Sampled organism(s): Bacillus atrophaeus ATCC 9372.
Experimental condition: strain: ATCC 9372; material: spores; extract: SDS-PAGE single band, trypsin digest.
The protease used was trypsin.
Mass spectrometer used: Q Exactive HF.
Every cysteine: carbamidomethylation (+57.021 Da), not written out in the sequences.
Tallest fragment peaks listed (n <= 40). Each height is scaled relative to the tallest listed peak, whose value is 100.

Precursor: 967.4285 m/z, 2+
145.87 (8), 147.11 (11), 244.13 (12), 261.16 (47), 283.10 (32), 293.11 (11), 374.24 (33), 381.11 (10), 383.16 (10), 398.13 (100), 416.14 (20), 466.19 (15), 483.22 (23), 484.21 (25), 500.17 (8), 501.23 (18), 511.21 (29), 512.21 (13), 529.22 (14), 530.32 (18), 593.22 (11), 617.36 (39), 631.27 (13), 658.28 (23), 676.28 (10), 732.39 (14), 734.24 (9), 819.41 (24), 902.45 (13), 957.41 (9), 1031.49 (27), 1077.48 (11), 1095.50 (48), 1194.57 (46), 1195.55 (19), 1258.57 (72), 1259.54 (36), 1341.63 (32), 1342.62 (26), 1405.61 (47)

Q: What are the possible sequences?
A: {"EGNDLFYEM[Oxidation]SDSGVINK": "confident, 99%"}

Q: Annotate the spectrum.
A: 147.11 is y1; 244.13 is y2-NH3; 261.16 is y2; 283.10 is b3-H2O; 293.11 is int(YE); 374.24 is y3; 398.13 is b4-H2O; 416.14 is b4; 501.23 is a5; 511.21 is b5-H2O; 512.21 is b5-NH3; 529.22 is b5; 530.32 is y5; 617.36 is y6; 658.28 is b6-H2O; 676.28 is b6; 732.39 is y7; 819.41 is y8; 902.45 is y9-CH4SO; 1031.49 is y10-CH4SO; 1077.48 is y10-H2O; 1095.50 is y10; 1258.57 is y11; 1341.63 is y12-CH4SO; 1405.61 is y12

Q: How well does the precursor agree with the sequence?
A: Against the calculated m/z of 967.4278, the error is +0.7 ppm.

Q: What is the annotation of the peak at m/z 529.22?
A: m/z 529.22 represents b5, namely the first 5 residues (EGNDL), charge 1+.